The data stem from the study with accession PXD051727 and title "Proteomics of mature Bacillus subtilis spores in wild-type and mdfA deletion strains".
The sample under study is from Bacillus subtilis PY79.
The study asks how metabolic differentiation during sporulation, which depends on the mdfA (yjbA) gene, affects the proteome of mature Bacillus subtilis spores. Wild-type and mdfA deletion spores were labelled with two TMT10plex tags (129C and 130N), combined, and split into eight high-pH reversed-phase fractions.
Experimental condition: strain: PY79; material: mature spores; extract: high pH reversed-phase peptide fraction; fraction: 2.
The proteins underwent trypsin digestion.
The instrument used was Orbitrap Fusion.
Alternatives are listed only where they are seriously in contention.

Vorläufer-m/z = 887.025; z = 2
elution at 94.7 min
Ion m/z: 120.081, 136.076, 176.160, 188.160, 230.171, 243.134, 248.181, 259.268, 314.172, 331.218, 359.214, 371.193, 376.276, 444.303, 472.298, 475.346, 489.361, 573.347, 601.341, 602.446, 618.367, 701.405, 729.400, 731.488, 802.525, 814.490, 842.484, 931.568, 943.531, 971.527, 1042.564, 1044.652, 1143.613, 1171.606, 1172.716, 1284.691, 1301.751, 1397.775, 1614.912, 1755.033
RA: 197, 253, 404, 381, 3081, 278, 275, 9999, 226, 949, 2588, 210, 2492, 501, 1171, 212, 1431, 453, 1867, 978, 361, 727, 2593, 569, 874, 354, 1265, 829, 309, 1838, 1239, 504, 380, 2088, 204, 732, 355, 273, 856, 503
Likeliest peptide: (tmt)-EIEQLEAEILK(tmt) (confidence 0.99)
Elemental formula: C74[13C]8H139N15[15N]2O25
Matched intensity: 70%
Protein match: Uncharacterized protein YckD (yckD, P42402)
Location: 46-56
Protein's organism: Bacillus subtilis
Measured neutral mass: 1772.035 Da
Peak labels: 230.17 [tag ion] | 243.13 [int IE] | 314.17 [int LEA] | 331.22 [a1] | 359.21 [b1] | 371.19 [int IEQ] | 376.28 [y1] | 444.30 [a2] | 472.30 [b2] | 489.36 [y2] | 573.35 [a3] | 601.34 [b3] | 602.45 [y3] | 701.41 [a4] | 729.40 [b4] | 731.49 [y4] | 802.53 [y5] | 814.49 [a5] | 842.48 [b5] | 931.57 [y6] | 943.53 [a6] | 971.53 [b6] | 1042.56 [b7] | 1044.65 [y7] | 1143.61 [a8] | 1171.61 [b8] | 1172.72 [y8] | 1284.69 [b9] | 1301.75 [y9] | 1397.78 [b10]